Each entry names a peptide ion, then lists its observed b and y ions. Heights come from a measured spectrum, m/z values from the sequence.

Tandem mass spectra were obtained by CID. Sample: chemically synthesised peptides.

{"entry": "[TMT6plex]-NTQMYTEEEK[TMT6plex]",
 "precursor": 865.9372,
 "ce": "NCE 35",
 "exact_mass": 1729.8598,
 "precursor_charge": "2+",
 "peaks": {"344.213": [34, "b(1)"], "376.276": [60, "y(1)"], "445.261": [27, "b(2)"], "505.318": [60, "y(2)"], "573.319": [80, "b(3)"], "634.361": [71, "y(3)"], "643.810": [1, "y(8)²⁺"], "704.360": [82, "b(4)"], "763.404": [37, "y(4)"], "867.423": [22, "b(5)"], "968.471": [28, "b(6)"], "1027.515": [100, "y(6)"], "1097.513": [54, "b(7)"], "1158.555": [76, "y(7)"], "1226.556": [55, "b(8)"], "1286.614": [27, "y(8)"], "1355.599": [50, "b(9)"], "1387.661": [39, "y(9)"]}}

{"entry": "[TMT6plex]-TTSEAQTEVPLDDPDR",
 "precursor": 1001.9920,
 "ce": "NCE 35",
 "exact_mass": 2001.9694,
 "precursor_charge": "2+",
 "peaks": {"331.218": [3, "b(1)"], "387.199": [100, "y(3)"], "432.266": [4, "b(2)"], "502.226": [35, "y(4)"], "519.298": [5, "b(3)"], "617.253": [3, "y(5)"], "648.340": [22, "b(4)"], "719.377": [14, "b(5)"], "730.337": [1, "y(6)"], "827.389": [58, "y(7)"], "847.436": [20, "b(6)"], "926.458": [27, "y(8)"], "948.484": [12, "b(7)"], "1055.500": [5, "y(9)"], "1077.526": [55, "b(8)"], "1156.548": [12, "y(10)"], "1176.595": [93, "b(9)"], "1273.647": [1, "b(10)"], "1284.607": [4, "y(11)"], "1355.644": [18, "y(12)"], "1386.731": [4, "b(11)"], "1484.686": [7, "y(13)"], "1501.758": [55, "b(12)"], "1571.718": [5, "y(14)"], "1616.785": [94, "b(13)"], "1672.766": [8, "y(15)"], "1828.865": [15, "b(15)"]}}

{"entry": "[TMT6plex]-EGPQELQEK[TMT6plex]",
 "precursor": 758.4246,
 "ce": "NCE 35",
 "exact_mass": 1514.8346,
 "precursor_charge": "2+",
 "peaks": {"359.213": [46, "b(1)"], "376.276": [48, "y(1)"], "416.234": [22, "b(2)"], "505.318": [29, "y(2)"], "513.287": [5, "b(3)"], "550.811": [3, "y(7)²⁺"], "579.322": [3, "y(8)²⁺"], "633.377": [39, "y(3)"], "641.346": [24, "b(4)"], "746.461": [59, "y(4)"], "770.388": [47, "b(5)"], "875.504": [24, "y(5)"], "883.472": [32, "b(6)"], "1003.562": [4, "y(6)"], "1011.531": [29, "b(7)"], "1100.615": [35, "y(7)"], "1140.573": [56, "b(8)"], "1157.636": [100, "y(8)"]}}

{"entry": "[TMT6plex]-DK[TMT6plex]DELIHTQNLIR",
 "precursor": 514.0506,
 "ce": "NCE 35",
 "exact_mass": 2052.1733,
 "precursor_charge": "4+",
 "peaks": {"175.119": [11, "y(1)"], "288.203": [5, "y(2)"], "345.197": [4, "b(1)"], "351.731": [2, "b(2)²⁺"], "372.722": [10, "y(6)²⁺"], "401.287": [7, "y(3)"], "409.245": [39, "b(3)²⁺"], "437.255": [35, "b(7)³⁺"], "441.251": [26, "y(7)²⁺"], "470.938": [43, "b(8)³⁺"], "473.766": [40, "b(4)²⁺"], "497.793": [2, "y(8)²⁺"], "530.308": [46, "b(5)²⁺"], "551.638": [27, "b(10)³⁺"], "554.335": [3, "y(9)²⁺"], "570.335": [4, "y(12)³⁺"], "586.850": [100, "b(6)²⁺"], "589.333": [38, "b(11)³⁺"], "618.857": [11, "y(10)²⁺"], "627.028": [47, "b(12)³⁺"], "643.389": [23, "y(5)"], "655.379": [36, "b(7)²⁺"], "705.903": [3, "b(8)²⁺"], "744.436": [38, "y(6)"], "881.495": [6, "y(7)"]}}

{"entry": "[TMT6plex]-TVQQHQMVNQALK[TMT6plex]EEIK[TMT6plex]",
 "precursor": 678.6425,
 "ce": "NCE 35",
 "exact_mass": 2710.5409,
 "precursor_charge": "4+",
 "peaks": {"331.218": [3, "b(1)"], "376.276": [16, "y(1)"], "406.600": [1, "y(6)³⁺"], "412.235": [23, "b(5)²⁺"], "430.286": [6, "b(2)"], "472.966": [2, "y(8)³⁺"], "476.264": [100, "b(6)²⁺"], "489.360": [17, "y(2)"], "510.980": [2, "y(9)³⁺"], "541.784": [33, "b(7)²⁺"], "544.003": [3, "y(10)³⁺"], "552.855": [21, "y(5)²⁺"], "558.345": [15, "b(3)"], "587.683": [3, "y(11)³⁺"], "591.319": [27, "b(8)²⁺"], "609.397": [20, "y(6)²⁺"], "618.402": [12, "y(3)"], "630.369": [11, "y(12)³⁺"], "644.916": [39, "y(7)²⁺"], "648.340": [17, "b(9)²⁺"], "655.708": [27, "b(13)³⁺"], "686.403": [28, "b(4)"], "698.723": [6, "b(14)³⁺"], "708.945": [13, "y(8)²⁺"], "712.369": [21, "b(10)²⁺"], "718.742": [3, "y(14)³⁺"], "741.737": [12, "b(15)³⁺"], "747.445": [20, "y(4)"], "761.428": [2, "y(15)³⁺"], "765.966": [53, "y(9)²⁺"], "779.431": [9, "b(16)³⁺"], "794.451": [2, "y(16)³⁺"], "804.430": [8, "b(12)²⁺"], "815.501": [40, "y(10)²⁺"], "823.462": [21, "b(5)"], "881.021": [98, "y(11)²⁺"], "945.050": [25, "y(12)²⁺"], "951.521": [2, "b(6)"], "1013.580": [10, "y(13)²⁺"], "1104.703": [4, "y(5)"], "1112.101": [1, "b(15)²⁺"], "1141.638": [1, "y(15)²⁺"], "1181.630": [1, "b(8)"]}}

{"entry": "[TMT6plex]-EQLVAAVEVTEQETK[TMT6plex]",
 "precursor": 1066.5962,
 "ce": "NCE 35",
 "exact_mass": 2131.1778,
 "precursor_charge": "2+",
 "peaks": {"359.213": [19, "b(1)"], "376.276": [17, "y(1)"], "477.323": [26, "y(2)"], "487.271": [59, "b(2)"], "600.355": [79, "b(3)"], "606.366": [14, "y(3)"], "681.869": [2, "y(10)²⁺"], "699.424": [100, "b(4)"], "717.388": [11, "y(11)²⁺"], "734.425": [30, "y(4)"], "770.461": [93, "b(5)"], "823.464": [2, "y(13)²⁺"], "841.498": [91, "b(6)"], "863.467": [23, "y(5)"], "940.567": [68, "b(7)"], "964.515": [59, "y(6)"], "1069.609": [21, "b(8)"], "1168.677": [34, "b(9)"], "1192.626": [77, "y(8)"], "1269.725": [10, "b(10)"], "1291.694": [60, "y(9)"], "1362.731": [64, "y(10)"], "1398.768": [9, "b(11)"], "1433.769": [94, "y(11)"], "1526.826": [7, "b(12)"], "1532.837": [33, "y(12)"], "1645.921": [12, "y(13)"], "1655.869": [11, "b(13)"], "1756.917": [9, "b(14)"], "1773.980": [8, "y(14)"]}}

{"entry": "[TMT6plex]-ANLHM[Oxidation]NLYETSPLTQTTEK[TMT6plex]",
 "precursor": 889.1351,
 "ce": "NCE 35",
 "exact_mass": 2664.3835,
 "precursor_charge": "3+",
 "peaks": {"333.200": [2, "b(4)²⁺"], "376.276": [11, "y(1)"], "406.718": [4, "b(5)²⁺"], "415.250": [3, "b(2)"], "463.739": [18, "b(6)²⁺"], "505.318": [14, "y(2)"], "520.281": [21, "b(7)²⁺"], "528.334": [5, "b(3)"], "573.832": [16, "y(8)²⁺"], "601.813": [14, "b(8)²⁺"], "606.366": [27, "y(3)"], "617.348": [5, "y(9)²⁺"], "665.393": [10, "b(4)"], "666.334": [62, "b(9)²⁺"], "667.872": [15, "y(10)²⁺"], "707.414": [61, "y(4)"], "716.858": [12, "b(10)²⁺"], "760.374": [21, "b(11)²⁺"], "808.901": [2, "b(12)²⁺"], "812.429": [3, "b(5)"], "813.925": [2, "y(12)²⁺"], "835.472": [22, "y(5)"], "865.443": [19, "b(13)²⁺"], "915.966": [9, "b(14)²⁺"], "926.472": [2, "b(6)"], "927.488": [1, "y(14)²⁺"], "936.520": [33, "y(6)"], "979.996": [30, "b(15)²⁺"], "1001.006": [1, "y(15)²⁺"], "1030.520": [19, "b(16)²⁺"], "1039.556": [8, "b(7)"], "1049.604": [8, "y(7)"], "1069.536": [1, "y(16)²⁺"], "1081.043": [7, "b(17)²⁺"], "1145.565": [22, "b(18)²⁺"], "1146.657": [100, "y(8)"], "1202.619": [5, "b(8)"], "1233.689": [20, "y(9)"], "1331.661": [6, "b(9)"], "1334.736": [13, "y(10)"], "1432.709": [3, "b(10)"], "1463.779": [7, "y(11)"], "1519.741": [11, "b(11)"], "1626.842": [4, "y(12)"]}}

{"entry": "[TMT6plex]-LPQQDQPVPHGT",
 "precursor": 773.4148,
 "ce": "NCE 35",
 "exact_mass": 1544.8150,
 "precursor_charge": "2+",
 "peaks": {"314.146": [2, "y(3)"], "343.254": [7, "b(1)"], "411.199": [17, "y(4)"], "568.366": [2, "b(3)"], "607.320": [7, "y(6)"], "685.375": [25, "b(10)²⁺"], "696.424": [2, "b(4)"], "713.886": [28, "b(11)²⁺"], "735.378": [1, "y(7)"], "811.451": [38, "b(5)"], "939.510": [18, "b(6)"], "1036.562": [2, "b(7)"], "1135.631": [100, "b(8)"], "1203.575": [13, "y(11)"]}}

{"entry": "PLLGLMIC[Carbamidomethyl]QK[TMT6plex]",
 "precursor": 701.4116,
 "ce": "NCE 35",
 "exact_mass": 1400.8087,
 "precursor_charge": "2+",
 "peaks": {"211.144": [6, "b(2)"], "324.228": [8, "b(3)"], "376.276": [27, "y(1)"], "381.250": [9, "b(4)"], "454.748": [4, "y(5)²⁺"], "494.334": [22, "b(5)"], "504.334": [22, "y(2)"], "511.290": [2, "y(6)²⁺"], "539.801": [3, "y(7)²⁺"], "596.343": [30, "y(8)²⁺"], "625.374": [38, "b(6)"], "652.885": [7, "y(9)²⁺"], "664.365": [100, "y(3)"], "738.458": [26, "b(7)"], "777.449": [67, "y(4)"], "898.489": [8, "b(8)"], "908.490": [64, "y(5)"], "1021.574": [11, "y(6)"], "1026.547": [11, "b(9)"], "1078.595": [28, "y(7)"], "1191.679": [7, "y(8)"]}}

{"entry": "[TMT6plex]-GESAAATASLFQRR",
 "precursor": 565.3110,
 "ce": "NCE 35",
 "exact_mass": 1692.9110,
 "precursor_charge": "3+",
 "peaks": {"175.119": [14, "y(1)"], "230.143": [7, "y(3)²⁺"], "287.192": [3, "b(1)"], "303.677": [1, "y(4)²⁺"], "331.220": [3, "y(2)"], "360.219": [7, "y(5)²⁺"], "403.735": [10, "y(6)²⁺"], "416.234": [10, "b(2)"], "439.254": [6, "y(7)²⁺"], "459.279": [5, "y(3)"], "489.778": [9, "y(8)²⁺"], "503.266": [9, "b(3)"], "525.296": [9, "y(9)²⁺"], "560.815": [1, "y(10)²⁺"], "574.303": [18, "b(4)"], "596.333": [9, "y(11)²⁺"], "606.347": [8, "y(4)"], "639.849": [16, "y(12)²⁺"], "645.341": [41, "b(5)"], "704.371": [7, "y(13)²⁺"], "716.378": [31, "b(6)"], "719.431": [1, "y(5)"], "760.407": [100, "b(13)²⁺"], "806.463": [5, "y(6)"], "817.425": [13, "b(7)"], "877.500": [2, "y(7)"], "888.462": [5, "b(8)"], "975.494": [5, "b(9)"], "1363.706": [1, "b(12)"]}}

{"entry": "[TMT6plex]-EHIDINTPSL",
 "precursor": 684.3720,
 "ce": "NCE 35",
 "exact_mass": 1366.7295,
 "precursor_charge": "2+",
 "peaks": {"219.134": [3, "y(2)"], "316.187": [62, "y(3)"], "359.213": [1, "b(1)"], "417.234": [12, "y(4)"], "419.237": [5, "b(5)²⁺"], "476.258": [18, "b(6)²⁺"], "496.272": [7, "b(2)"], "505.269": [7, "y(9)²⁺"], "526.782": [24, "b(7)²⁺"], "531.277": [4, "y(5)"], "575.309": [5, "b(8)²⁺"], "609.356": [23, "b(3)"], "618.825": [27, "b(9)²⁺"], "644.361": [4, "y(6)"], "724.383": [16, "b(4)"], "759.388": [2, "y(7)"], "837.467": [30, "b(5)"], "872.472": [1, "y(8)"], "951.510": [23, "b(6)"], "1009.531": [3, "y(9)"], "1052.557": [100, "b(7)"]}}

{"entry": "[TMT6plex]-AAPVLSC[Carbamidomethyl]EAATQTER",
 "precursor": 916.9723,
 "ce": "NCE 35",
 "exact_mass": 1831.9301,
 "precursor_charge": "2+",
 "peaks": {"301.207": [20, "b(1)"], "372.244": [39, "b(2)"], "405.209": [2, "y(3)"], "469.297": [5, "b(3)"], "533.268": [3, "y(4)"], "568.366": [21, "b(4)"], "633.293": [1, "y(11)²⁺"], "634.315": [8, "y(5)"], "681.450": [21, "b(5)"], "682.827": [4, "y(12)²⁺"], "705.353": [8, "y(6)"], "731.354": [5, "y(13)²⁺"], "766.872": [6, "y(14)²⁺"], "768.482": [9, "b(6)"], "776.390": [22, "y(7)"], "905.432": [4, "y(8)"], "928.512": [3, "b(7)"], "1057.555": [17, "b(8)"], "1065.463": [11, "y(9)"], "1128.592": [10, "b(9)"], "1152.495": [34, "y(10)"], "1199.629": [12, "b(10)"], "1265.579": [22, "y(11)"], "1300.677": [7, "b(11)"], "1364.647": [5, "y(12)"], "1428.735": [4, "b(12)"], "1461.700": [100, "y(13)"], "1529.783": [2, "b(13)"], "1532.737": [27, "y(14)"], "1658.826": [12, "b(14)"]}}

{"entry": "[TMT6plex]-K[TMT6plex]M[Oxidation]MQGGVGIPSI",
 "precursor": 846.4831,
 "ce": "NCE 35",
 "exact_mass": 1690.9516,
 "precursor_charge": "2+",
 "peaks": {"316.187": [7, "y(3)"], "554.306": [2, "b(6)²⁺"], "587.428": [1, "b(1)"], "603.841": [8, "b(7)²⁺"], "632.351": [46, "b(8)²⁺"], "688.893": [100, "b(9)²⁺"], "737.420": [1, "b(10)²⁺"], "780.936": [7, "b(11)²⁺"], "993.563": [1, "b(4)"], "1107.605": [1, "b(6)"], "1206.674": [2, "b(7)"], "1263.695": [1, "b(8)"], "1376.779": [16, "b(9)"]}}